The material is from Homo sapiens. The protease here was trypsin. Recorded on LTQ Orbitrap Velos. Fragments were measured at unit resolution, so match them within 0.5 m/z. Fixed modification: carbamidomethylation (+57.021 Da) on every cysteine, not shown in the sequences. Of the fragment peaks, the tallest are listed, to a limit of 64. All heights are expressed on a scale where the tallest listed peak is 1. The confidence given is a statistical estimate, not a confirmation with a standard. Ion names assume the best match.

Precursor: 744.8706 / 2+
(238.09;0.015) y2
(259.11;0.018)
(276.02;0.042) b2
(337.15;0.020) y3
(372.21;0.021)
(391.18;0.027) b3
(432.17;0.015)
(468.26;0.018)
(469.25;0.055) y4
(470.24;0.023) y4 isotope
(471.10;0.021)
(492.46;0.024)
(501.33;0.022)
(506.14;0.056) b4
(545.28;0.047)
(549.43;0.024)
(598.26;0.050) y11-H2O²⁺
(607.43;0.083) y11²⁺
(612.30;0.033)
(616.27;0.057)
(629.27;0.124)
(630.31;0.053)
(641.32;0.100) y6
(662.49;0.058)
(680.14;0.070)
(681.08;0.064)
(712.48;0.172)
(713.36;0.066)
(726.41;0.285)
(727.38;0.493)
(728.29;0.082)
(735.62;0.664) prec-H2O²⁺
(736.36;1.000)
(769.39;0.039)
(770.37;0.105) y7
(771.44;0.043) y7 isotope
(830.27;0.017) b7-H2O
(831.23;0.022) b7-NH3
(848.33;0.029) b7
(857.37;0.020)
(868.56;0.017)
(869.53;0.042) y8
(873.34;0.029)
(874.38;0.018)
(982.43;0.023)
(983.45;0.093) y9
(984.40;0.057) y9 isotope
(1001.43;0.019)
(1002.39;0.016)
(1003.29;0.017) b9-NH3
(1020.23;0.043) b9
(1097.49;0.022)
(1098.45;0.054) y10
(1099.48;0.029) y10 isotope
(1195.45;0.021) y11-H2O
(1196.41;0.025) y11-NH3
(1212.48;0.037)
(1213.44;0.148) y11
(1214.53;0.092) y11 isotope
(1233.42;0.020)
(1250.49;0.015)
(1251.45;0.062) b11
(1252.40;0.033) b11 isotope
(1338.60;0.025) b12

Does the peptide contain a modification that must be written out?
Yes, it is modified: a SILAC label on K10 and a SILAC label on K13.

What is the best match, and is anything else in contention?
FQDDNVEGDK(+4)VSK(+4) (99%)

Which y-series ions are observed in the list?
y2, y3, y4, y6, y7, y8, y9, y10 and y11.

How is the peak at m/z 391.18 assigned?
m/z 391.18: b3, the first 3 residues (FQD), charge 1+.

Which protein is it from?
Nuclear pore complex protein Nup205 (NUP205, Q92621), residues 1733 to 1745.

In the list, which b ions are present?
b2, b3, b4, b7, b9, b11 and b12.